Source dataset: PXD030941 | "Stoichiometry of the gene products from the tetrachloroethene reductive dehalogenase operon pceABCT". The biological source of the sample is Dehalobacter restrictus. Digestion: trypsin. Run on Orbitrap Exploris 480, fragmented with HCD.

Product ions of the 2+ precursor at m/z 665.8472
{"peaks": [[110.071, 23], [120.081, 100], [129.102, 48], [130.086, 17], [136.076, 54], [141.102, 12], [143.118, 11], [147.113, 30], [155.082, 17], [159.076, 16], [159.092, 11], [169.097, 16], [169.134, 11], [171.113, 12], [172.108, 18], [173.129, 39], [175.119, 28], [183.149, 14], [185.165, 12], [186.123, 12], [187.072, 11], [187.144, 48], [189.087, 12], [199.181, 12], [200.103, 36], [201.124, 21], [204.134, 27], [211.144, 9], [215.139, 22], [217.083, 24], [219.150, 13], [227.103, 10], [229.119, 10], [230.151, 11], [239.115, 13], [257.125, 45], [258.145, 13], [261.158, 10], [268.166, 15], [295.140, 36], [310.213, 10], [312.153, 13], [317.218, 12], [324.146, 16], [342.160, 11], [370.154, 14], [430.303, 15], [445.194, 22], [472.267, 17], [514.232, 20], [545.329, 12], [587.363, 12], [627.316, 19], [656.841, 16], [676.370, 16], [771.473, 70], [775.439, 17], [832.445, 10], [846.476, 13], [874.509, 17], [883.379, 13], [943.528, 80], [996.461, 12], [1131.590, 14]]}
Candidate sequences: {"QAGMPAVMDLLGK": "very high"}
Mods: none | Calculated monoisotopic mass: 1329.6785 Da | Share of listed intensity explained: 40% | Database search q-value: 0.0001 | Precursor neutral mass: 1329.680 Da | Order taken from the database: Q1-A2
Interpreted peaks: 129.102 (y1-H2O), 130.086 (y1-NH3), 147.113 (y1), 172.108 (a2), 186.123 (y2-H2O), 200.103 (b2), 204.134 (y2), 239.115 (b3-H2O), 257.125 (b3), 268.166 (internal PAV), 317.218 (y3), 370.154 (b4-H2O), 430.303 (y4), 472.267 (y9 2+), 514.232 (internal PAVMD), 545.329 (y5), 627.316 (internal PAVMDL), 656.841 (precursor-H2O 2+), 676.370 (y6), 775.439 (y7), 846.476 (y8), 883.379 (b9-H2O), 943.528 (y9), 996.461 (b10-H2O), 1131.590 (y11)